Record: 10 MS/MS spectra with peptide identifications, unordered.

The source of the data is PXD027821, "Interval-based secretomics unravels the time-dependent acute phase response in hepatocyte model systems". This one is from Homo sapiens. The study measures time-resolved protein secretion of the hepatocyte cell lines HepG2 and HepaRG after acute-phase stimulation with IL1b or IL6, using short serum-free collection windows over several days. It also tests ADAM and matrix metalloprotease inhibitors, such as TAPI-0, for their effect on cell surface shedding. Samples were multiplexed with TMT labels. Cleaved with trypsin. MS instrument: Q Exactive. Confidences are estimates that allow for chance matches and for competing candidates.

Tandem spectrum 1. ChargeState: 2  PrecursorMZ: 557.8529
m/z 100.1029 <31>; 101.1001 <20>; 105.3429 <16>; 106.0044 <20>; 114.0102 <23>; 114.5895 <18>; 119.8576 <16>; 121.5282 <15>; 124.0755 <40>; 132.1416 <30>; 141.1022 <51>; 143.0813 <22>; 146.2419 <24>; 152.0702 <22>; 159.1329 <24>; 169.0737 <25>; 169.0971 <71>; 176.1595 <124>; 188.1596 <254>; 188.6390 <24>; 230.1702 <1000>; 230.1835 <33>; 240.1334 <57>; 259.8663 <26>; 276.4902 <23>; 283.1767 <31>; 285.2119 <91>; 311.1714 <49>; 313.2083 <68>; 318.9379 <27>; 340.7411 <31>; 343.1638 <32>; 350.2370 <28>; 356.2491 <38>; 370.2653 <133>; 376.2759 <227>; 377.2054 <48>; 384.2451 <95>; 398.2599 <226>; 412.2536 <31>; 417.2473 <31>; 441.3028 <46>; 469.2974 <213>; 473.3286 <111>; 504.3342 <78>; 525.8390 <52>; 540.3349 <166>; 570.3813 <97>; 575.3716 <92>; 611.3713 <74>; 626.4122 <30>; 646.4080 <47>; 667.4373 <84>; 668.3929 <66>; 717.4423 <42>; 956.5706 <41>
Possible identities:
* (tmt)-PAAAAGAK(tmt) (0.85)
* something unlisted (0.15)
Residues whose order the peaks leave open: P1-A2
Annotation: 376.2759 -> y1 +K(tmt) | 504.3342 -> y3 +GA | 575.3716 -> y4 +A | 646.4080 -> y5 +A | 717.4423 -> y6 +A | 398.2599 -> b2 +(tmt)-PA | 469.2974 -> b3 +A | 540.3349 -> b4 +A | 611.3713 -> b5 +A | 668.3929 -> b6 +G | 370.2653 -> a2 | 441.3028 -> a3 | 230.1702 -> intact tag

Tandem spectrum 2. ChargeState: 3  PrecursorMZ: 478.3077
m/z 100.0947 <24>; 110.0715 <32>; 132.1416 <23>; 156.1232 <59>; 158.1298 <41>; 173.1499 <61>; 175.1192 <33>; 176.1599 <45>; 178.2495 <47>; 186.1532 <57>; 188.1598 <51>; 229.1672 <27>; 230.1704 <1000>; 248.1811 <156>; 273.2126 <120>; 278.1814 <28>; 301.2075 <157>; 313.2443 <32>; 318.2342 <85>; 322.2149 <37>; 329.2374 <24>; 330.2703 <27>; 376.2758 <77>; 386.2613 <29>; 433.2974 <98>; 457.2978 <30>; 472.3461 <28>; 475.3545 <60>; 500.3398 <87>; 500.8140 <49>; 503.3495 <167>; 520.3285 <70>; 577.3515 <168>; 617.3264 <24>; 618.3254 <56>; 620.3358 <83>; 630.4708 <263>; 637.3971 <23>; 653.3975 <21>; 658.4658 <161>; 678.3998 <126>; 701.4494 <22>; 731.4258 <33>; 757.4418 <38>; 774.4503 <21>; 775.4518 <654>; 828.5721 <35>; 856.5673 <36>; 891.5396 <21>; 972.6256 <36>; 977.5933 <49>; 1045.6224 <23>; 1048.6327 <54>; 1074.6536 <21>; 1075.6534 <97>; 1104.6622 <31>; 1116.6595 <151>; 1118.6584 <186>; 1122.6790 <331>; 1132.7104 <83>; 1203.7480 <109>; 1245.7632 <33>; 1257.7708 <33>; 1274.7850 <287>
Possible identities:
* (tmt)-AK(tmt)PTGSGK(tmt) (0.99)
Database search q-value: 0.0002
Protein match: Ribosomal oxygenase 2 (RIOX2, Q8IUF8)
Taxon: Homo sapiens
Residues whose order the peaks leave open: none
Annotation: 376.2758 -> y1 +K(tmt) | 433.2974 -> y2 +G | 520.3285 -> y3 +S | 577.3515 -> y4 +G | 678.3998 -> y5 +T | 775.4518 -> y6 +P | 1132.7104 -> y7 +K(tmt) | 301.2075 -> b1 +(tmt)-A | 658.4658 -> b2 +K(tmt) | 856.5673 -> b4 +PT | 457.2978 -> b5++ +G | 500.8140 -> b6++ +S | 757.4418 -> y6-H2O | 273.2126 -> a1 | 630.4708 -> a2 | 828.5721 -> a4 | 230.1704 -> intact tag

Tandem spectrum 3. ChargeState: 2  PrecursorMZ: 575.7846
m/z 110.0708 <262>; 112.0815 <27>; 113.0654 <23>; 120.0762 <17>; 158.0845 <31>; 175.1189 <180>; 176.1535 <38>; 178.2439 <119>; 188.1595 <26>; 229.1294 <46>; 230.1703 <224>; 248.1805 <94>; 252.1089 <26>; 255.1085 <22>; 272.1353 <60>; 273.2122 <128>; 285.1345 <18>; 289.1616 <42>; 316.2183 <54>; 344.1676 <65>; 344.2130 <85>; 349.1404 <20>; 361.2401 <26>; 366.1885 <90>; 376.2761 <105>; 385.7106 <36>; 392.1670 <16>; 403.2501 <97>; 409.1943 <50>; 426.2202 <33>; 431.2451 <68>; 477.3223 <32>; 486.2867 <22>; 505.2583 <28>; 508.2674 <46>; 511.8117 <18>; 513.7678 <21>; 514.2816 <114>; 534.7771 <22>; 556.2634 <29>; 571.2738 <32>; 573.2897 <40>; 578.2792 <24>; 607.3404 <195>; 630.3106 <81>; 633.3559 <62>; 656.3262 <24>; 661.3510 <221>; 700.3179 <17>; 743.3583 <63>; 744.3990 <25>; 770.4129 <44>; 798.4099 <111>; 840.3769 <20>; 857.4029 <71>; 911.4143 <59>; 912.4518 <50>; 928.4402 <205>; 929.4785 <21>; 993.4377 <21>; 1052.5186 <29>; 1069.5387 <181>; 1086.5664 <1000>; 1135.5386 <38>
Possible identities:
* (tmt)-NSM(ox)FHNR (0.99)
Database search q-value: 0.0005
Protein match: Protein arginine N-methyltransferase 1 (PRMT1, Q99873)
Taxon: Homo sapiens
Residues whose order the peaks leave open: none
Annotation: 175.1189 -> y1 +R | 289.1616 -> y2 +N | 426.2202 -> y3 +H | 573.2897 -> y4 +F | 344.2130 -> b1 +(tmt)-N | 431.2451 -> b2 +S | 578.2792 -> b3 +M(ox) | 272.1353 -> y2-NH3 | 409.1943 -> y3-NH3 | 556.2634 -> y4-NH3 | 656.3262 -> y5-CH4SO | 743.3583 -> y6-CH4SO | 514.2816 -> b3-CH4SO | 661.3510 -> b4-CH4SO | 798.4099 -> b5-CH4SO | 912.4518 -> b6-CH4SO | 316.2183 -> a1 | 403.2501 -> a2 | 110.0708 -> H immonium | 230.1703 -> intact tag

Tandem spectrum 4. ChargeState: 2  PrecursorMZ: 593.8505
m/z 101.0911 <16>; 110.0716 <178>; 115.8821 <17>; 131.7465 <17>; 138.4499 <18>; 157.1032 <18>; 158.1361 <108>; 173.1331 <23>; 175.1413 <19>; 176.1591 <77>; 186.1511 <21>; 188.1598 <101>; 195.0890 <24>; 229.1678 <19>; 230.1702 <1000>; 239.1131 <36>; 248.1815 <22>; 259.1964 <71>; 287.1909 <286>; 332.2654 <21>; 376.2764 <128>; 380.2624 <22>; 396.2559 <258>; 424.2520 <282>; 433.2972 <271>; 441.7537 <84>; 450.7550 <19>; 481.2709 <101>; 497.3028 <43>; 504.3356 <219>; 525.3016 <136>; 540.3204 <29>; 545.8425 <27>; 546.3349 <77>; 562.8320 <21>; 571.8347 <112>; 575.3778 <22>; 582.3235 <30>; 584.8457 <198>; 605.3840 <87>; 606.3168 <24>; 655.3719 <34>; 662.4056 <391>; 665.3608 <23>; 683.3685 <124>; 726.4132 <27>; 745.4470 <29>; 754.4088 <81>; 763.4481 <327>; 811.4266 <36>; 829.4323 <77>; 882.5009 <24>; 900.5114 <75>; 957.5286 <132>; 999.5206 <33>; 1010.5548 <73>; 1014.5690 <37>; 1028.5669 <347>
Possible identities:
* (tmt)-GHTGTAGK(tmt) (0.99)
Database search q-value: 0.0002
Protein match: Angiopoietin-1 (ANGPT1, Q15389)
Taxon: Homo sapiens
Residues whose order the peaks leave open: none
Annotation: 376.2764 -> y1 +K(tmt) | 433.2972 -> y2 +G | 504.3356 -> y3 +A | 605.3840 -> y4 +T | 662.4056 -> y5 +G | 763.4481 -> y6 +T | 900.5114 -> y7 +H | 450.7550 -> y7++ | 287.1909 -> b1 +(tmt)-G | 424.2520 -> b2 +H | 525.3016 -> b3 +T | 582.3235 -> b4 +G | 683.3685 -> b5 +T | 754.4088 -> b6 +A | 811.4266 -> b7 +G | 745.4470 -> y6-H2O | 882.5009 -> y7-H2O | 441.7537 -> y7-H2O++ | 665.3608 -> b5-H2O | 259.1964 -> a1 | 396.2559 -> a2 | 497.3028 -> a3 | 655.3719 -> a5 | 726.4132 -> a6 | 584.8457 -> parent-H2O++ | 239.1131 -> int(HT) | 110.0716 -> H immonium | 230.1702 -> intact tag

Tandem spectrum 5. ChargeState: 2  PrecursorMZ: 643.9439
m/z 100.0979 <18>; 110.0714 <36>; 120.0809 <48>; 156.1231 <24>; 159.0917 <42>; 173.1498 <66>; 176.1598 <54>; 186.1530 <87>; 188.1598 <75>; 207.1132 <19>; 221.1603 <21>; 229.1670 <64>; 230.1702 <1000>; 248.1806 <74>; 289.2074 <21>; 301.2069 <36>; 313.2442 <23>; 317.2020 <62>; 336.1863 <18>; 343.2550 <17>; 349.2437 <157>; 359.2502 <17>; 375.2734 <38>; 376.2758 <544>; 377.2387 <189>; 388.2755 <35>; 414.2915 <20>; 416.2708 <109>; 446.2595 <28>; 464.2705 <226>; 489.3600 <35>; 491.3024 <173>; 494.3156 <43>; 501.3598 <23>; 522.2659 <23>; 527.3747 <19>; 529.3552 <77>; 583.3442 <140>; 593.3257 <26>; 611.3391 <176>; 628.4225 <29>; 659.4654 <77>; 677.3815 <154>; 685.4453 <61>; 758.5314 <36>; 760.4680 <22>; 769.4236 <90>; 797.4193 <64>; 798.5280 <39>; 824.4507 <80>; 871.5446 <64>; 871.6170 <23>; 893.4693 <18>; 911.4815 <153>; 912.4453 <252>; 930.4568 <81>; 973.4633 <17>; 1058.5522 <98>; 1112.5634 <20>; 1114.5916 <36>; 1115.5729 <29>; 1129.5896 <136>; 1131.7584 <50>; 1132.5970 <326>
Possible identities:
* (tmt)-SVIVGLIK(tmt) (0.99)
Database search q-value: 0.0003
Protein match: Ubiquitin-conjugating enzyme E2 variant 3 (UEVLD, Q8IX04)
Taxon: Homo sapiens
Residues whose order the peaks leave open: none
Annotation: 376.2758 -> y1 +K(tmt) | 489.3600 -> y2 +I | 659.4654 -> y4 +GL | 758.5314 -> y5 +V | 871.6170 -> y6 +I | 317.2020 -> b1 +(tmt)-S | 416.2708 -> b2 +V | 529.3552 -> b3 +I | 628.4225 -> b4 +V | 685.4453 -> b5 +G | 798.5280 -> b6 +L | 359.2502 -> y1-NH3 | 289.2074 -> a1 | 388.2755 -> a2 | 501.3598 -> a3 | 230.1702 -> intact tag

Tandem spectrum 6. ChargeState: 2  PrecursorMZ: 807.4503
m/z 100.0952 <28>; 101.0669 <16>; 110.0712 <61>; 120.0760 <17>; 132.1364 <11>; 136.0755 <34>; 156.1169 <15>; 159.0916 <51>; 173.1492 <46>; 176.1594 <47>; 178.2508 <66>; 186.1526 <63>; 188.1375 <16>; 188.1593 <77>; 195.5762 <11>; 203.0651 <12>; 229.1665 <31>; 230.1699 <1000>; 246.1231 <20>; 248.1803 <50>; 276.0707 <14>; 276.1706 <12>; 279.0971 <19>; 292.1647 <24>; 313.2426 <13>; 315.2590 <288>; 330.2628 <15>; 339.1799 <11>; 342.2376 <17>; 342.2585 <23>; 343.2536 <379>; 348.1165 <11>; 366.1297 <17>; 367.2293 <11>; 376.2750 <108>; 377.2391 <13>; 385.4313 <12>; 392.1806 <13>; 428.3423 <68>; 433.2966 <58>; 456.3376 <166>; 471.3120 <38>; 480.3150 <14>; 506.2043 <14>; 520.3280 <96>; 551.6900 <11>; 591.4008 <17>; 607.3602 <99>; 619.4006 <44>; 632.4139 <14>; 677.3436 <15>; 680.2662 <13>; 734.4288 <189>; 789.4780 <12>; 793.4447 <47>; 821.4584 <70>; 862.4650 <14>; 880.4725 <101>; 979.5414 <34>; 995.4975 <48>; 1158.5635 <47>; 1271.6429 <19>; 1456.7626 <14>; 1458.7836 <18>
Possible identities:
* (tmt)-LIYDSWSSGK(tmt) (0.99)
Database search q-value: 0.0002
Protein match: Ketimine reductase mu-crystallin (CRYM, Q14894)
Taxon: Homo sapiens
Residues whose order the peaks leave open: none
Annotation: 376.2750 -> y1 +K(tmt) | 433.2966 -> y2 +G | 520.3280 -> y3 +S | 607.3602 -> y4 +S | 793.4447 -> y5 +W | 880.4725 -> y6 +S | 995.4975 -> y7 +D | 1158.5635 -> y8 +Y | 1271.6429 -> y9 +I | 343.2536 -> b1 +(tmt)-L | 456.3376 -> b2 +I | 619.4006 -> b3 +Y | 734.4288 -> b4 +D | 821.4584 -> b5 +S | 862.4650 -> y6-H2O | 315.2590 -> a1 | 428.3423 -> a2 | 591.4008 -> a3 | 203.0651 -> int(DS) | 279.0971 -> int(YD) | 348.1165 -> int(YDS-H2O) | 366.1297 -> int(YDS) | 392.1806 -> int(IYD) | 136.0755 -> Y immonium | 159.0916 -> W immonium | 230.1699 -> intact tag

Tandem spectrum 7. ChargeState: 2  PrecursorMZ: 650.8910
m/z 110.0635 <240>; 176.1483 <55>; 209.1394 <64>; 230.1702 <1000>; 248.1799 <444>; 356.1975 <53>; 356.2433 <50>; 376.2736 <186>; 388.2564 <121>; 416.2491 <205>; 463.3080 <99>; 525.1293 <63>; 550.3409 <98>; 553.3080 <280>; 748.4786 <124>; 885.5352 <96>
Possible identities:
* (tmt)-WHVVSSK(tmt) (0.99)
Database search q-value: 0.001
Protein match: Microtubule-actin cross-linking factor 1, isoforms 6/7 (MACF1, O94854)
Taxon: Homo sapiens
Residues whose order the peaks leave open: none
Annotation: 376.2736 -> y1 +K(tmt) | 463.3080 -> y2 +S | 550.3409 -> y3 +S | 748.4786 -> y5 +VV | 885.5352 -> y6 +H | 416.2491 -> b1 +(tmt)-W | 553.3080 -> b2 +H | 388.2564 -> a1 | 230.1702 -> intact tag

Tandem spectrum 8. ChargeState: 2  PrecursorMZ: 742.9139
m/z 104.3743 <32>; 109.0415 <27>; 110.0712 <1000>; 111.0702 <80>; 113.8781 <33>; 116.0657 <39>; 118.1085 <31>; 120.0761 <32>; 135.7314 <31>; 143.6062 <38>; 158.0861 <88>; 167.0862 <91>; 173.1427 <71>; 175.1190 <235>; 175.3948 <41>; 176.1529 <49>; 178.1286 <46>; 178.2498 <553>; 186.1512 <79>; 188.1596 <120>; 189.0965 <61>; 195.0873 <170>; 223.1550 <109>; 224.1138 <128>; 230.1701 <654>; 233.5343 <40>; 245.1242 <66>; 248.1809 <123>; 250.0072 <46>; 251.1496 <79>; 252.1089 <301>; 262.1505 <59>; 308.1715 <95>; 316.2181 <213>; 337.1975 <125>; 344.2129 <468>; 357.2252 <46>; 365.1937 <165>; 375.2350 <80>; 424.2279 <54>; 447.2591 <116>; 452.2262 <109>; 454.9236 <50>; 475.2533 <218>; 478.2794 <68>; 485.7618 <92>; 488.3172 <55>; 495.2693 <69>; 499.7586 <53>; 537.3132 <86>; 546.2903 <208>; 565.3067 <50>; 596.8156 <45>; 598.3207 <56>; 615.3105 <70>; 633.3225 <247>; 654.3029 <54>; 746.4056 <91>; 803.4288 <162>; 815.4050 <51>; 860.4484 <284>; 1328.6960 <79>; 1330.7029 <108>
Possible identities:
* (tmt)-NMASLGGHIISR (0.99)
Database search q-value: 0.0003
Protein match: Aldehyde oxidase (AOX1, Q06278)
Taxon: Homo sapiens
Residues whose order the peaks leave open: none
Annotation: 175.1190 -> y1 +R | 262.1505 -> y2 +S | 375.2350 -> y3 +I | 488.3172 -> y4 +I | 344.2129 -> b1 +(tmt)-N | 475.2533 -> b2 +M | 546.2903 -> b3 +A | 633.3225 -> b4 +S | 746.4056 -> b5 +L | 803.4288 -> b6 +G | 860.4484 -> b7 +G | 245.1242 -> y2-NH3 | 357.2252 -> y3-H2O | 615.3105 -> b4-H2O | 316.2181 -> a1 | 447.2591 -> a2 | 195.0873 -> int(GH) | 223.1550 -> int(HI-CO) | 251.1496 -> int(HI) | 252.1089 -> int(GGH) | 308.1715 -> int(GHI) | 365.1937 -> int(LGGH) | 110.0712 -> H immonium | 230.1701 -> intact tag

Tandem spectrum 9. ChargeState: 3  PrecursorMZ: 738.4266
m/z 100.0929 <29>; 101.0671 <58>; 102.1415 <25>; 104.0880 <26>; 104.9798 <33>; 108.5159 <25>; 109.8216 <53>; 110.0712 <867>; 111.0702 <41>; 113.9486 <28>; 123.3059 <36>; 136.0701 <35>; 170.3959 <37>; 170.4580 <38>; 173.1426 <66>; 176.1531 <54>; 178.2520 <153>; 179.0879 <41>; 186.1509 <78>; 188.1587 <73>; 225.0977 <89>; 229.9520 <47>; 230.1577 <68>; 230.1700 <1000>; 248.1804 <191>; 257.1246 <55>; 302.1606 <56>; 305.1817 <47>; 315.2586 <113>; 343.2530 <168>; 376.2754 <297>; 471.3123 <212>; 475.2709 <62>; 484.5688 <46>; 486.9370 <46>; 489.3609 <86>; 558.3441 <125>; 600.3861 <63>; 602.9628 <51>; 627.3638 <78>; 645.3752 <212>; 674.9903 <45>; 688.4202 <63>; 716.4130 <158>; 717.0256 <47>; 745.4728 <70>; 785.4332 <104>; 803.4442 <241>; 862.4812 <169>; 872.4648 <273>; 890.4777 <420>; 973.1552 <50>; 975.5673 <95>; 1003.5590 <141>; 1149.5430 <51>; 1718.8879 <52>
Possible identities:
* (tmt)-LQSSASSIHSLQQQLK(tmt) (0.99)
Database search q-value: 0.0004
Protein match: Ubiquitin-conjugating enzyme E2 variant 3 (UEVLD, Q8IX04)
Taxon: Homo sapiens
Residues whose order the peaks leave open: H9-Q12
Annotation: 376.2754 -> y1 +K(tmt) | 489.3609 -> y2 +L | 745.4728 -> y4 +QQ | 343.2530 -> b1 +(tmt)-L | 471.3123 -> b2 +Q | 558.3441 -> b3 +S | 645.3752 -> b4 +S | 716.4130 -> b5 +A | 803.4442 -> b6 +S | 890.4777 -> b7 +S | 1003.5590 -> b8 +I | 600.3861 -> y3-NH3 | 627.3638 -> b4-H2O | 785.4332 -> b6-H2O | 872.4648 -> b7-H2O | 315.2586 -> a1 | 688.4202 -> a5 | 862.4812 -> a7 | 975.5673 -> a8 | 225.0977 -> int(HS) | 257.1246 -> int(QQ) | 110.0712 -> H immonium | 230.1700 -> intact tag

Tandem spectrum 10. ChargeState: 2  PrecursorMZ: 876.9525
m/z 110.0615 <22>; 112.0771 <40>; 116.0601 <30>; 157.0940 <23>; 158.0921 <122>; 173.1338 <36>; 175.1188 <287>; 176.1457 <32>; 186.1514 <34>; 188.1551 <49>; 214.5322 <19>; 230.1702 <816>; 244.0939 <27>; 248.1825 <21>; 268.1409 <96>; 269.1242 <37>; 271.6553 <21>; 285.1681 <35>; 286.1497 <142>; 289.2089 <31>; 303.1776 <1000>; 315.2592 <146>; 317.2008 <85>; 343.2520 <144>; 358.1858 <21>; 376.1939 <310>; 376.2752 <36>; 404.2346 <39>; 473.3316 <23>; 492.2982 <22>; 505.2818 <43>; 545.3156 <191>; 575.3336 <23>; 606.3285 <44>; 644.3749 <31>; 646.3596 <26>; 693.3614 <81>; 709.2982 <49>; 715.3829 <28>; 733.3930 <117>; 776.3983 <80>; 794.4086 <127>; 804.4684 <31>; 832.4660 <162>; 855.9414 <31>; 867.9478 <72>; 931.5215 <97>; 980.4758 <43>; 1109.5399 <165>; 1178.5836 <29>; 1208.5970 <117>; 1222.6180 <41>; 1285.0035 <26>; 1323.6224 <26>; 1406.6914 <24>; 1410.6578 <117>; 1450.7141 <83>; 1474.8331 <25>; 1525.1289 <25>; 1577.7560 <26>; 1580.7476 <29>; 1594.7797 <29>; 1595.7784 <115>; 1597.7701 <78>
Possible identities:
* (tmt)-SSTTSTWELLDQR (0.99)
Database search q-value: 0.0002
Protein match: Probable cysteine--tRNA ligase, mitochondrial (CARS2, Q9HA77)
Taxon: Homo sapiens
Residues whose order the peaks leave open: W7-E8, L10-D11
Annotation: 175.1188 -> y1 +R | 303.1776 -> y2 +Q | 644.3749 -> y5 +LLD | 317.2008 -> b1 +(tmt)-S | 404.2346 -> b2 +S | 505.2818 -> b3 +T | 606.3285 -> b4 +T | 693.3614 -> b5 +S | 794.4086 -> b6 +T | 1109.5399 -> b8 +WE | 1222.6180 -> b9 +L | 1450.7141 -> b11 +LD | 158.0921 -> y1-NH3 | 285.1681 -> y2-H2O | 286.1497 -> y2-NH3 | 776.3983 -> b6-H2O | 289.2089 -> a1 | 867.9478 -> parent-H2O++ | 244.0939 -> int(DQ) | 230.1702 -> intact tag